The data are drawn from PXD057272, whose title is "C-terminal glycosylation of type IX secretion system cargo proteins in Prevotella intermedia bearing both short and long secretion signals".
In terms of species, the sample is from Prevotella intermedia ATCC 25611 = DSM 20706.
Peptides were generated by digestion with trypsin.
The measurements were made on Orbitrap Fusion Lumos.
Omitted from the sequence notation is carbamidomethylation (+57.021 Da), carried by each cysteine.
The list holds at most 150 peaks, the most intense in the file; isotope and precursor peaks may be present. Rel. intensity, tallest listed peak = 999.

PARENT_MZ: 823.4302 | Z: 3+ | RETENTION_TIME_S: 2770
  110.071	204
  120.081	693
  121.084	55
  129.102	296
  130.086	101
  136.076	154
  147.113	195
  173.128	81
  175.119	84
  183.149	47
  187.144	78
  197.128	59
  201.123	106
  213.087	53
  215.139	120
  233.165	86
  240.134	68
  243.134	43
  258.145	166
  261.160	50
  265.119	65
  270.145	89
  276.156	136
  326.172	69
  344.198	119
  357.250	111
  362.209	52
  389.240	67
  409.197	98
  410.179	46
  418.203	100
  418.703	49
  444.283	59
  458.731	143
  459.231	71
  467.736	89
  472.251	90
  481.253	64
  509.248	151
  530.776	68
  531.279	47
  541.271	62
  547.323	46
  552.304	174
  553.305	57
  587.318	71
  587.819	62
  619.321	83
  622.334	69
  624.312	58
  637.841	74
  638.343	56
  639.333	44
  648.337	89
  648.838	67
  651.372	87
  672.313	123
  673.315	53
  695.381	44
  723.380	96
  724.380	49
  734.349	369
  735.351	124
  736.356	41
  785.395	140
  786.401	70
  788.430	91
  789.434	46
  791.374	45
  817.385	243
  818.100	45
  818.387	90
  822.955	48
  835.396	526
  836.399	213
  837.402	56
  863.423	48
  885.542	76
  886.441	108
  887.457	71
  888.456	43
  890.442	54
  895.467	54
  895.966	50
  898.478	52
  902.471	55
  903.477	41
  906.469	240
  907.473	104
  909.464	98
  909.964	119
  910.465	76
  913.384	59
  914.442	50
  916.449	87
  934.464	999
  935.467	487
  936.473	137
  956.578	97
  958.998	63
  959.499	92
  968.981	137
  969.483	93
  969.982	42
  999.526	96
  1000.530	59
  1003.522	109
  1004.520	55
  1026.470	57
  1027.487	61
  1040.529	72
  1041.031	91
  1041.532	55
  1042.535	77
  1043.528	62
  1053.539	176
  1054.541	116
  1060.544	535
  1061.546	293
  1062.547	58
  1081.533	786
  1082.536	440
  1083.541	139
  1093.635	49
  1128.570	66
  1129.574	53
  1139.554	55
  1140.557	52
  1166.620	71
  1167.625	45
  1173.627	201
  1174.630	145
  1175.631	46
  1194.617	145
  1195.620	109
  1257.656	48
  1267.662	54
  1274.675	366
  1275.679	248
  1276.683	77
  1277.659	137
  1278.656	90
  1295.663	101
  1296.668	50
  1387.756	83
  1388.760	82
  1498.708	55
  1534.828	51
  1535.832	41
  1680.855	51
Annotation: 147.113: y1 +K, 276.156: y2 +E, 389.240: y3 +I, 552.304: y4 +Y, 651.372: y5 +V, 788.430: y6 +H, 902.471: y7 +N, 1003.522: y8 +T, 1060.544: y9 +G, 530.776: y9 2+, 1173.627: y10 +L, 587.318: y10 2+, 1274.675: y11 +T, 637.841: y11 2+, 1387.756: y12 +I, 1534.828: y13 +F, 472.251: b4, 619.321: b5 +F, 734.349: b6 +D, 835.396: b7 +T, 418.203: b7 2+, 934.464: b8 +V, 467.736: b8 2+, 1081.533: b9 +F, 541.271: b9 2+, 1194.617: b10 +I, 1295.663: b11 +T, 648.337: b11 2+, 1680.855: b15, 909.464: b16 2+ +H, 958.998: b17 2+ +V, 1040.529: b18 2+ +Y, 129.102: y1-H2O, 130.086: y1-NH3, 258.145: y2-H2O, 1042.535: y9-H2O, 1257.656: y11-NH3, 817.385: b7-H2O, 409.197: b7-H2O 2+, 916.449: b8-H2O, 458.731: b8-H2O 2+, 1277.659: b11-H2O, 639.333: b11-H2O 2+, 906.469: a8, 1053.539: a9, 1166.620: a10, 1267.662: a11, 173.128: int TV-CO, 187.144: int IT-CO, 197.128: int IT-H2O, 201.123: int TV, 215.139: int IT, 233.165: int FI-CO, 243.134: int IE, 261.160: int FI, 344.198: int FIT-H2O, 362.209: int FIT, 410.179: int GTNH, 110.071: Imm-H, 120.081: Imm-F, 136.076: Imm-Y, 121.084: Imm-F 13C, 418.703: b7 2+ 13C, 459.231: b8-H2O 2+ 13C, 531.279: y9 2+ 13C, 553.305: y4 13C, 587.819: y10 2+ 13C, 638.343: y11 2+ 13C, 648.838: b11 2+ 13C, 735.351: b6 13C, 736.356: b6 13C2, 789.434: y6 13C, 818.387: b7-H2O 13C, 836.399: b7 13C, 837.402: b7 13C2, 903.477: y7 13C, 907.473: a8 13C, 909.964: b16 2+ 13C, 910.465: b16 2+ 13C2, 935.467: b8 13C, 936.473: b8 13C2, 959.499: b17 2+ 13C, 1004.520: y8 13C, 1041.031: b18 2+ 13C, 1041.532: b18 2+ 13C2, 1054.541: a9 13C, 1061.546: y9 13C, 1062.547: y9 13C2, 1082.536: b9 13C, 1083.541: b9 13C2, 1167.625: a10 13C, 1174.630: y10 13C, 1175.631: y10 13C2, 1195.620: b10 13C, 1275.679: y11 13C, 1276.683: y11 13C2, 1278.656: b11-H2O 13C, 1296.668: b11 13C, 1388.760: y12 13C, 1535.832: y13 13C
Peptide: RSEVFDTVFITLGTNHVYIEK
How sure: near certain, 99%
Mods: none | Elemental formula: C113H174N28O34 | Precursor mass error: -2.4 ppm | Share of listed intensity explained: 81% | Cleavages seen: 17 of 20 | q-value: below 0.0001 | Neutral mass: 2467.269 Da